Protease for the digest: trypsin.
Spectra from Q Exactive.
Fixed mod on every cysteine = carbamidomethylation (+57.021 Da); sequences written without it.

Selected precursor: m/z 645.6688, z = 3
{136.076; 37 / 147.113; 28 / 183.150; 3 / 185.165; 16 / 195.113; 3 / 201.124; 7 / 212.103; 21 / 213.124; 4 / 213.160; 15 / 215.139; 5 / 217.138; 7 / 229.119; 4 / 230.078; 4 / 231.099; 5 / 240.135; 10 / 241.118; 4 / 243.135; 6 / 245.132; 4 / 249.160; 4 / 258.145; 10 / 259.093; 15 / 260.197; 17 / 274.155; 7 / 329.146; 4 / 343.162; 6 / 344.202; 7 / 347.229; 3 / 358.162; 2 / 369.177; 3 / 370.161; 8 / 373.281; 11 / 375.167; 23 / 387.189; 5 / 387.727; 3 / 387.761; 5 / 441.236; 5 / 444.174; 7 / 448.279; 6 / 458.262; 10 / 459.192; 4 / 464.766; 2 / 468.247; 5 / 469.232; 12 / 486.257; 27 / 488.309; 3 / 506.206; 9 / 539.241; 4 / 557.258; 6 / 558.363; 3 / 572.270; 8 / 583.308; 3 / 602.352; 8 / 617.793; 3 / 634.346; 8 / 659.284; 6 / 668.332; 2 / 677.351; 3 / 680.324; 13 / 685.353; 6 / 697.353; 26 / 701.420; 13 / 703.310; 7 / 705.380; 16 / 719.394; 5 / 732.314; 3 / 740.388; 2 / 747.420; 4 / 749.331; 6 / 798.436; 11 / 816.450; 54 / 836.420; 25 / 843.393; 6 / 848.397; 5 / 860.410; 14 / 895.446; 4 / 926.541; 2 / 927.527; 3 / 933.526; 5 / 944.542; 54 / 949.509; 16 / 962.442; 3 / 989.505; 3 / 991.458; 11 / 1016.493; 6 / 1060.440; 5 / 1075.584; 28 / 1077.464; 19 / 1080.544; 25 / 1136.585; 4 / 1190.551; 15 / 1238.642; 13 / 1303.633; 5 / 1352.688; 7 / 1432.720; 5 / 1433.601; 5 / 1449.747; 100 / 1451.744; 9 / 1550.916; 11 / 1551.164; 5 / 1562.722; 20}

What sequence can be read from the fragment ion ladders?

Neutral mass 1933.985 Da (precursor m/z 645.6688, 3+).

y series (read from the C-terminus; start 19.018, water plus a proton):
y1 147.113: +128.095 = K
y2 260.197: +113.084 = L/I
y3 373.281: +113.084 = L/I
y4 488.309: +115.028 = D
y5 602.352: +114.043 = N
y6 701.420: +99.068 = V
y7 816.450: +115.030 = D
y8 944.542: +128.092 = K
y9 1075.584: +131.042 = M
y10 1238.642: +163.058 = Y
y11 1352.688: +114.046 = N
y12 1449.747: +97.059 = P
Delta (MH+ - last y): 485.24 = residues not identified by this step

The b series is read from the N-terminus and starts from a proton (1.007):
b2 258.145: +257.138 = a gap, perhaps E + K, or R + T
b3 387.189: +129.044 = E
b4 486.257: +99.068 = V
b5 583.308: +97.051 = P
b6 697.353: +114.045 = N
b7 860.410: +163.057 = Y
b8 991.458: +131.048 = M
b ion 1562.722: +571.264 = residues not identified by this step
From: last b ion; to: whole peptide (MH+ - H2O); difference: 354.26 = residues not identified by this step

Together the steps give {257.138}EVPNYMKDVNDLLK, with each open stretch written as its mass. Mass does not tell L from I, so L stands for either.

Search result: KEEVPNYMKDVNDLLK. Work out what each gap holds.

257.138 = KE (calculated 257.138)
The peptide's calculated mass is 1933.982 Da.

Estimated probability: 99%
What each peak is: 136.08 imm(Y), 147.11 y1, 201.12 int EV-CO, 212.10 int PN, 229.12 int EV, 230.08 int ND, 231.10 int EE-CO, 240.14 b2-H2O, 241.12 b2-NH3, 258.15 b2, 259.09 int EE, 260.20 y2, 329.15 int DVN, 343.16 int NDL, 358.16 int EEV, 369.18 b3-H2O, 370.16 b3-NH3, 373.28 y3, 375.17 int PNY, 387.19 b3, 444.17 int DVND, 458.26 a4, 468.25 b4-H2O, 469.23 b4-NH3, 486.26 b4, 488.31 y4, 506.21 int PNYM, 583.31 b5, 602.35 y5, 617.79 b10^2+, 668.33 y11-NH3^2+, 680.32 b6-NH3, 697.35 b6, 701.42 y6, 749.33 int PNYMKD, 798.44 y7-H2O, 816.45 y7, 843.39 b7-NH3, 860.41 b7, 895.45 y15-NH3^2+, 926.54 y8-H2O, 944.54 y8, 991.46 b8, 1075.58 y9, 1238.64 y10, 1352.69 y11, 1432.72 y12-NH3, 1449.75 y12, 1562.72 b13